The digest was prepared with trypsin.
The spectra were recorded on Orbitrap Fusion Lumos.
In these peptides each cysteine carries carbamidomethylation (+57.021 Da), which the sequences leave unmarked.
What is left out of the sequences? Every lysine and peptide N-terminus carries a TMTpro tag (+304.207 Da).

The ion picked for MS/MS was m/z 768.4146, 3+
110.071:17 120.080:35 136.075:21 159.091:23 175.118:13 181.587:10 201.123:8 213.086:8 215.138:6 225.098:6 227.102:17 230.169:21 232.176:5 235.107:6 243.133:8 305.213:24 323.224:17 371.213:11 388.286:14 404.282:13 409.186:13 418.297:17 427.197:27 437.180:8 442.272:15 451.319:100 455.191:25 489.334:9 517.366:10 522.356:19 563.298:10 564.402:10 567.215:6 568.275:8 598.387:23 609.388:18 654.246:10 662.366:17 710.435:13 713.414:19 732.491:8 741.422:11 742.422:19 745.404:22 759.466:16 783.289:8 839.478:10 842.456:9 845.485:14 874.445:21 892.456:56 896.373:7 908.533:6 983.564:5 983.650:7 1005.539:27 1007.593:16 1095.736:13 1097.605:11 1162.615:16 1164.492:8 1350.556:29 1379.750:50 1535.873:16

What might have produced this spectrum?
EEVTELMSQIETSAK (confidence 99%)

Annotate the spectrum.
305.21 (intact tag); 451.32 (y1+); 522.36 (y2+); 563.30 (b2+); 609.39 (y3+); 662.37 (b3+); 710.44 (y4+); 745.40 (b4-H2O+); 839.48 (y5+); 874.45 (b5-H2O+); 892.46 (b5+); 1005.54 (b6+)

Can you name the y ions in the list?
y1, y2, y3, y4 and y5.